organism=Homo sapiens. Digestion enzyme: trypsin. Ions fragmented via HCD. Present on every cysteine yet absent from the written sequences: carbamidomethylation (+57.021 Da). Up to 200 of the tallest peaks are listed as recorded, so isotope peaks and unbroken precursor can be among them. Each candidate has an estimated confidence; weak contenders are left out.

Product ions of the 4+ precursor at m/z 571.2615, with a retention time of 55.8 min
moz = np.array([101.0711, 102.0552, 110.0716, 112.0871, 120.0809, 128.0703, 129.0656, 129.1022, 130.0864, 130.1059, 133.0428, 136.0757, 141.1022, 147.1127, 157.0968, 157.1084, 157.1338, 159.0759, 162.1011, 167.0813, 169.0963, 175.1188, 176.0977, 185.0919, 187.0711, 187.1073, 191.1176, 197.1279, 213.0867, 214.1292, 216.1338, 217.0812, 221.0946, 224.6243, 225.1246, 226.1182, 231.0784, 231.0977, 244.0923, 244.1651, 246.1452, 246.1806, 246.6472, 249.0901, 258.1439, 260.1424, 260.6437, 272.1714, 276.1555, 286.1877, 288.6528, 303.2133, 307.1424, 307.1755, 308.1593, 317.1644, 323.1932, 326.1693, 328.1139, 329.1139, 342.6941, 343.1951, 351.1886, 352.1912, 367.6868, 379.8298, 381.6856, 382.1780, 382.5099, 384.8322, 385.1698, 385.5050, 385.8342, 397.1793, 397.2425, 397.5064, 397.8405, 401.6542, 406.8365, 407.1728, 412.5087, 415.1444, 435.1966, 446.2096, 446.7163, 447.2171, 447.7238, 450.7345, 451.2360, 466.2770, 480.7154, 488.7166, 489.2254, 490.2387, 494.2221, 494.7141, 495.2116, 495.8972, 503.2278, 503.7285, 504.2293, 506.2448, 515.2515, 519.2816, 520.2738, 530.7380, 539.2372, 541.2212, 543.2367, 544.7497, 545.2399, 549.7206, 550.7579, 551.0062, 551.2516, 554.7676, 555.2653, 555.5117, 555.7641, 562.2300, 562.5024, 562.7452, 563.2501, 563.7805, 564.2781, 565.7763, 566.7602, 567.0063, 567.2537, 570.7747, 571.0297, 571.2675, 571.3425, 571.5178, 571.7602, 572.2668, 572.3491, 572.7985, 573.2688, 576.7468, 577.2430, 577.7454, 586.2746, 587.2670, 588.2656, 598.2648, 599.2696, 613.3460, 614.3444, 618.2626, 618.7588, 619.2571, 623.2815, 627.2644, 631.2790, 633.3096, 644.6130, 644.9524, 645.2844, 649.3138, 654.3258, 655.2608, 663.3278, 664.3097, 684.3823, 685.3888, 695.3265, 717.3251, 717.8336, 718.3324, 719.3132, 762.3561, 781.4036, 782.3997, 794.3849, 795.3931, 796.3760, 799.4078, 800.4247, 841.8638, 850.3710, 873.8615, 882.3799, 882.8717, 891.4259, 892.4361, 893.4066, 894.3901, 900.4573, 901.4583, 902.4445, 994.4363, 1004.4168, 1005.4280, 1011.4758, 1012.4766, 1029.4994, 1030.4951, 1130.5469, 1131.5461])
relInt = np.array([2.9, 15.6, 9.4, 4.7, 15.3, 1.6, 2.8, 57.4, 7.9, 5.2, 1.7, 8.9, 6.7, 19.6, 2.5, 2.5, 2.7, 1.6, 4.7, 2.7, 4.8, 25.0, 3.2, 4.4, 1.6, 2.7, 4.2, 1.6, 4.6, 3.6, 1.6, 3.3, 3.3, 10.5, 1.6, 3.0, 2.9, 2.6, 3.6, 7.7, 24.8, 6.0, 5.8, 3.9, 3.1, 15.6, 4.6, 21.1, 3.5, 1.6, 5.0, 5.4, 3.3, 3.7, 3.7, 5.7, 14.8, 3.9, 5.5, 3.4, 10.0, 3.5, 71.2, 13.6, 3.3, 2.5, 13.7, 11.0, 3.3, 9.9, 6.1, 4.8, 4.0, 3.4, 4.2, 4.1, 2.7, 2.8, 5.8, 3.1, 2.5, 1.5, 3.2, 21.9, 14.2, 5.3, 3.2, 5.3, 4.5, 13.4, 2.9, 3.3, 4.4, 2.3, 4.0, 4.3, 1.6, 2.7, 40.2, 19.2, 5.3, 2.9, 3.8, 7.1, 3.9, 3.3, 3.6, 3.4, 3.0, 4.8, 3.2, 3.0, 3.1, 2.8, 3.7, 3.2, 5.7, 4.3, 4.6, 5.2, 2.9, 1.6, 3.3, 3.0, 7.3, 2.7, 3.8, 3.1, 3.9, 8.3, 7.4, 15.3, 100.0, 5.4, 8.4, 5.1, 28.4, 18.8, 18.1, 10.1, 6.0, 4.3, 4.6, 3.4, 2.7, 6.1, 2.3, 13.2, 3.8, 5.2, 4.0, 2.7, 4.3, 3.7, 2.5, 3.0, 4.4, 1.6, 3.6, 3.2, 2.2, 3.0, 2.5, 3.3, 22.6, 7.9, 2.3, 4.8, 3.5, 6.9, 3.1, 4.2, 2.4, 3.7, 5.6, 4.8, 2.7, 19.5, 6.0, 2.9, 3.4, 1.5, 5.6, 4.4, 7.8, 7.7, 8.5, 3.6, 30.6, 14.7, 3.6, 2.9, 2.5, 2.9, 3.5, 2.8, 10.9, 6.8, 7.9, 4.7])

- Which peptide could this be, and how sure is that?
  RGHPAGGEENM[Oxidation]TETDAFYKR
Est. probability: 99%

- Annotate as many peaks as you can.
  b_3 (351.1886), b_10 2+ (503.2278), y_7 (900.4573), y_1 (175.1188), y_5 (684.3823), b_9 2+ (446.2096), y_6 (799.4078), b_10 2+ M+1 (503.7285), imm. E (102.0552), b_5 2+ (260.1424), imm. F (120.0809), a_3 (323.1932), y_7 M+1 (901.4583), b_8 2+ (381.6856), b_3 M+1 (352.1912), y_3 (466.2770), y_4 (613.3460), internal AFY (382.1780), y_8 (1029.4994), b_4 2+ (224.6243), b_11 2+ (576.7468), y_5 2+ (342.6941), b_11 3+ (384.8322), imm. H (110.0716), imm. Y (136.0757), y_5 M+1 (685.3888), y_9 (1130.5469), b_5 (519.2816), y_8 M+1 (1030.4951), internal PA-CO (141.1022), b_11 3+ M+1 (385.1698), b_11 2+ M+1 (577.2430), b_7 2+ (317.1644), p-CH4SO 4+ (555.2653), y_15 2+ (882.3799), y_2 (303.2133), y_7 2+ (450.7345), b_10 2+ M+2 (504.2293), b_12-H2O 2+ (618.2626), b_6 2+ (288.6528), b_11 3+ M+2 (385.5050), internal PA (169.0963), y_9 M+1 (1131.5461), imm. R-NH3 (112.0871), b_5 2+ M+1 (260.6437), internal TE-H2O (213.0867), p-CH4SO 4+ M+2 (555.7641), y_7 2+ M+1 (451.2360), y_17 3+ (644.6130), p-CH4SO 4+ M+1 (555.5117), b_11 2+ M+2 (577.7454), b_10-NH3 2+ (494.7141), b_8 (762.3561), b_12-H2O 2+ M+1 (618.7588), b_10-H2O 2+ (494.2221), internal M[Oxidation]T (249.0901), p-NH3 4+ M+1 (567.2537), y_8 2+ (515.2515), p-H2O 4+ (566.7602), y_4 M+1 (614.3444), b_12 2+ (627.2644), y_4 2+ (307.1755), b_7-H2O 2+ (308.1593), b_2 (214.1292), internal EN (244.0923), y_5 2+ M+1 (343.1951), internal PAGGEE (541.2212), internal M[Oxidation]T-CO (221.0946), internal TD (217.0812), b_3 2+ (176.0977), p-NH3 4+ (567.0063), internal PAG (226.1182), internal AG-CO (101.0711), y_8-H2O 2+ (506.2448), internal M[Oxidation]T-H2O (231.0784), internal AG (129.0656), y_9 2+ (565.7763), b_12-H2O 2+ M+2 (619.2571), internal TE (231.0977), y_1-H2O (157.1084), y_6-H2O (781.4036), internal GE (187.0711), internal GE-CO (159.0759), b_4 2+ M+1 (225.1246), b_10-NH3 2+ M+1 (495.2116), y_2-NH3 (286.1877), y_17 3+ M+1 (644.9524), y_15-NH3 2+ (873.8615)

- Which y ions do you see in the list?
  y1, y2, y3, y4, y5, y6, y7, y8, y9, y15 and y17.

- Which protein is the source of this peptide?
  Caspase-6 (CASP6, P55212), residues 9 to 28.

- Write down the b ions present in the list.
  b2, b3, b4, b5, b6, b7, b8, b9, b10, b11 and b12.